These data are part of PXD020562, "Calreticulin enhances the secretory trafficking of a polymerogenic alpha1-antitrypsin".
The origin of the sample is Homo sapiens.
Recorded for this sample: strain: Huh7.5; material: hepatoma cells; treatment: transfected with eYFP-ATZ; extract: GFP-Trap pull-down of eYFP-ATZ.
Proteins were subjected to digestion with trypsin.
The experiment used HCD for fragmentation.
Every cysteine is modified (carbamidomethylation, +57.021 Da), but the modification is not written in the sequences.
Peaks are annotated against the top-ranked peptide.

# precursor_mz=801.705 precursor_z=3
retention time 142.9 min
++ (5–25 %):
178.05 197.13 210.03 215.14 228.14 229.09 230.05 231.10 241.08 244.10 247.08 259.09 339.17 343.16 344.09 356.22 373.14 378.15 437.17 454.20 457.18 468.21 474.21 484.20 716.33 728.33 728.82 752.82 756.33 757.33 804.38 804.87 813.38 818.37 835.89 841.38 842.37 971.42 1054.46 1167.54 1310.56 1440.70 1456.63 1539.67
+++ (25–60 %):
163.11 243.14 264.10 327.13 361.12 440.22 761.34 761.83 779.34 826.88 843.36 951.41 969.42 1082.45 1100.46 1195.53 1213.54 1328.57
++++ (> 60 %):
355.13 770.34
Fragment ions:
* 770.34 = b13-H2O++
* 355.13 = b3-H2O+
* 779.34 = b13++
* 243.14 = LE internal
* 1213.54 = b10+
* 264.10 = y2+
* 1328.57 = b11+
* 951.41 = b8-H2O+
* 1195.53 = b10-H2O+
* 1082.45 = b9-H2O+
* 1100.46 = b9+
* 361.12 = y3-NH3+
* 826.88 = b14-H2O++
* 969.42 = b8+
* 215.14 = TL internal
* 247.08 = y2-NH3+
* 228.14 = NL internal
* 1310.56 = b11-H2O+
* 378.15 = y3+
* 259.09 = b2+
* 229.09 = NN internal
* 356.22 = LLE internal
* 468.21 = b4-H2O+
* 231.10 = a2+
* 241.08 = b2-H2O+
* 835.89 = b14++
* 373.14 = b3+
* 1539.67 = b13-H2O+
* 244.10 = EN internal
* 728.82 = b12++
* 197.13 = TL-H2O internal
* 484.20 = SMHQ internal
* 716.33 = y6-NH3+
* 1456.63 = b12+
* 474.21 = y4-NH3+
Top hit: EENLSMHQMLDQTLLELNNM
Estimated probability: 0.99
Close rivals: -
Modified residues: none
Molecular formula: C99H163N27O36S3
Share of listed intensity explained: 64%
Backbone bonds with an ion: 11 of 19
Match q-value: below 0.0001
Precursor neutral mass: 2402.093 Da
Stretches of unproven order: L4-Q8, L15-L17, N19-M20